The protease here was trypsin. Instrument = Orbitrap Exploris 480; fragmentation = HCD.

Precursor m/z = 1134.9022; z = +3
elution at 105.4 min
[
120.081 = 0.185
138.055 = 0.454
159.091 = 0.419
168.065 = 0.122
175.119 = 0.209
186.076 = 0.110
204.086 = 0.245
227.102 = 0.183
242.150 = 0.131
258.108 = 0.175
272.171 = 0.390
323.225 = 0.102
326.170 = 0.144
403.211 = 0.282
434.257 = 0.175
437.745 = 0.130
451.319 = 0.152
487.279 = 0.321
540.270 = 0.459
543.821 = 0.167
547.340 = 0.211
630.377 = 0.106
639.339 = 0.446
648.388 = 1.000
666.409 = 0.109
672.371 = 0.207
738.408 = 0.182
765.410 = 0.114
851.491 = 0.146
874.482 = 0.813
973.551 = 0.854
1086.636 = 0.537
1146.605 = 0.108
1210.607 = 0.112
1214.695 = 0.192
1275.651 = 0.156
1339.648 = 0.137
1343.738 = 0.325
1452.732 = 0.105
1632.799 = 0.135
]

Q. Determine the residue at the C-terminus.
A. Arginine, written R.

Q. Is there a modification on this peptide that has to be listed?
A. Yes. Reportable: a TMTpro tag on the N-terminus, oxidation on M17 and oxidation on M18.

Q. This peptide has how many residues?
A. Number of residues: 25.

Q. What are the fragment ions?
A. 175.12 is y1; 272.17 is y2; 403.21 is y3; 540.27 is y4; 639.34 is y5; 738.41 is y6; 851.49 is y7; 434.26 is b1; 547.34 is b2; 648.39 is b3; 874.48 is b5; 973.55 is b6; 1086.64 is b7; 1214.70 is b8; 1343.74 is b9; 1210.61 is y10-CH4SO; 1339.65 is y11-CH4SO; 1452.73 is y12-CH4SO; 630.38 is b3-H2O; 227.10 is internal-PE; 242.15 is internal-LQ; 258.11 is internal-QE; 326.17 is internal-PEV; 159.09 is imm W

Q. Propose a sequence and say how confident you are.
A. (tmtpro)-ELTPEVLQEWLDELEEM(ox)M(ox)LVVHMPR - confident

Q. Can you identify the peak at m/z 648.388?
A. The annotation at m/z 648.388 is b3, which stands for the first 3 residues (ELT), charge 1+.